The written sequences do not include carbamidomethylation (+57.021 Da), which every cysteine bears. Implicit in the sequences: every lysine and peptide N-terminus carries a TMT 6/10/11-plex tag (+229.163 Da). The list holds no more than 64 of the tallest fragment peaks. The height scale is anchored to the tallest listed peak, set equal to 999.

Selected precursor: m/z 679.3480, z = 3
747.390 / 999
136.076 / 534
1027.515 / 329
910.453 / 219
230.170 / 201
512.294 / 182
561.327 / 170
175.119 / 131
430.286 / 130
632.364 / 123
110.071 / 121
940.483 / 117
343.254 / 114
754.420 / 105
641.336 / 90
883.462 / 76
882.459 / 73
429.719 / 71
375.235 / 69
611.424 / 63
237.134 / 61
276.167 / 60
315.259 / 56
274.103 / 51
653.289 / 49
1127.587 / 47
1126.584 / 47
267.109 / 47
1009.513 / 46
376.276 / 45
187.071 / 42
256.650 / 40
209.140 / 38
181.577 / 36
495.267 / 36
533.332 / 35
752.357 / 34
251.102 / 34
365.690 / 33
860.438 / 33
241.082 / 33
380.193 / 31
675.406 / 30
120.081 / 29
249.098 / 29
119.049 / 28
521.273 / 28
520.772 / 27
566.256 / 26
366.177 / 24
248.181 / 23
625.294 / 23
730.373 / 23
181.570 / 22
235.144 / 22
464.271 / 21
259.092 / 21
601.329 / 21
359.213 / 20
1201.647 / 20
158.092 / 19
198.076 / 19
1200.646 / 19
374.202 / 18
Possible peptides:
1. ISMADYVSGELEHVTR (0.99)
PTMs: only the fixed ones; Theoretical neutral mass: 2035.0247 Da; Precursor mass error: -1.3 ppm; Cleavages seen: 15 of 15; Protein match: ATP-dependent 6-phosphofructokinase, liver type (Pfkl, P12382); Protein positions: 756-771; Taxon: Mus musculus
Fragment assignments:
110.071,imm(H)
136.076,imm(Y)
158.092,y1-NH3
175.119,y1
187.071,int(AD)
209.140,int(HV-CO)
230.170,intact tag
237.134,int(HV)
249.098,int(EH-H2O)
256.650,y4++
267.109,int(EH)
274.103,int(SGE)
276.167,y2
315.259,a1
343.254,b1
366.177,int(EHV)
375.235,y3
380.193,int(LEH)
430.286,b2
495.267,y4-NH3
512.294,y4
533.332,a3
561.327,b3
632.364,b4
641.336,y5
747.390,b5
754.420,y6
882.459,a6
883.462,y7
910.453,b6
940.483,y8
1009.513,b7
1027.515,y9
1126.584,y10
1127.587,y10 13C

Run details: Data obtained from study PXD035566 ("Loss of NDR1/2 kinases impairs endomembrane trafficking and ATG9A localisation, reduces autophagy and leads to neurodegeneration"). The sample comes from Mus musculus. Sample details: strain: C57BL/6J background; material: hippocampus; time: postnatal day 20; extract: total proteome (phospho-enrichment flow-through), high-pH reversed-phase fraction; tmt mix: 5 control and 5 Ndr1/2 double knockout hippocampi; fraction: high-pH fraction 4. The sample was digested using trypsin. Acquisition details: instrument Orbitrap Eclipse, fragmentation HCD.